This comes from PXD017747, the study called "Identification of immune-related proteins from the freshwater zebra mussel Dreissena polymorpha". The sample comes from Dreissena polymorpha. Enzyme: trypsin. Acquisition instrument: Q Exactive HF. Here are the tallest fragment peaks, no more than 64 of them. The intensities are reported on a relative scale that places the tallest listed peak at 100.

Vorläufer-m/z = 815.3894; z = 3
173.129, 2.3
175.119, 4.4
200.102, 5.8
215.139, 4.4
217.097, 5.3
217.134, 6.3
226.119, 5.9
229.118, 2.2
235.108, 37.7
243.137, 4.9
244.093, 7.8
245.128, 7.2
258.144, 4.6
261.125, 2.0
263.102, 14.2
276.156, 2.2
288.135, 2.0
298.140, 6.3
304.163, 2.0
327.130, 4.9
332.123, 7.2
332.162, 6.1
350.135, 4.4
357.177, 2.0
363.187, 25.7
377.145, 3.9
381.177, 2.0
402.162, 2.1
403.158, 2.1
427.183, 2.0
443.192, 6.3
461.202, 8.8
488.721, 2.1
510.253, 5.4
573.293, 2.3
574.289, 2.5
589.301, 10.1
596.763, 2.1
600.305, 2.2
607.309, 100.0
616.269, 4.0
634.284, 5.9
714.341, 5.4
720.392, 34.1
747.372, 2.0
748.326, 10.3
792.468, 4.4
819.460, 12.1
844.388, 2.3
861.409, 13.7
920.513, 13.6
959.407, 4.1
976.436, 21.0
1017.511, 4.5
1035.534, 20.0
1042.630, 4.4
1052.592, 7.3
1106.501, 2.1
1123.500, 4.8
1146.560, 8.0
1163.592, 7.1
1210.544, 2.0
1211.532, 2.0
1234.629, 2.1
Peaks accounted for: -
Proposed sequence: unidentified
Observed mass: 2443.146 Da